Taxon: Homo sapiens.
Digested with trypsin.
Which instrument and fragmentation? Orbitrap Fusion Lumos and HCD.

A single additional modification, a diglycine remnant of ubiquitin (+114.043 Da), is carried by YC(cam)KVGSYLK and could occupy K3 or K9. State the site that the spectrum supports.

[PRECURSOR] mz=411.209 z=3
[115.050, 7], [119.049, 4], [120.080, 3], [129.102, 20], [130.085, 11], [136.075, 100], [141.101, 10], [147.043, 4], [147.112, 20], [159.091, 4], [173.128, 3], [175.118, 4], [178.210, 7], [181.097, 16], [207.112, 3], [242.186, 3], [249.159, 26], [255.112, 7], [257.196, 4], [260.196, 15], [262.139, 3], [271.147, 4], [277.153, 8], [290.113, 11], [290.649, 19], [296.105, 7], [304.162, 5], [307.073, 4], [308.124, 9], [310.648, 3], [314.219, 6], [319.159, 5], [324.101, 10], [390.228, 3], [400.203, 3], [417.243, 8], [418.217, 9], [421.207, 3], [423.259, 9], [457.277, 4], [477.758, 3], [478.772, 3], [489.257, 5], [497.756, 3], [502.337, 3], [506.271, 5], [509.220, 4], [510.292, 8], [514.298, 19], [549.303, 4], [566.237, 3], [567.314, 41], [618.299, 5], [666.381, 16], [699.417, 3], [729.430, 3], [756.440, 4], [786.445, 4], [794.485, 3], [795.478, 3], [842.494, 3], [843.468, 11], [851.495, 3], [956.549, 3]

Ion evidence (y1+ at 147.112, y5+ at 567.314 and y6+ at 666.381) fits K3, not K9. Localized to K3: YC(cam)K(gg)VGSYLK.

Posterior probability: 0.99
Interpreted peaks: {"147.11": "y1+", "260.20": "y2+", "423.26": "y3+", "510.29": "y4+", "567.31": "y5+", "666.38": "y6+", "324.10": "b2+", "566.24": "b3+", "129.10": "y1-H2O+", "130.09": "y1-NH3+", "242.19": "y2-H2O+", "549.30": "y5-H2O+", "296.11": "a2+", "249.16": "internal YL-CO", "277.15": "internal YL", "290.11": "internal GSY-H2O", "308.12": "internal GSY", "421.21": "internal GSYL", "136.08": "Y immonium"}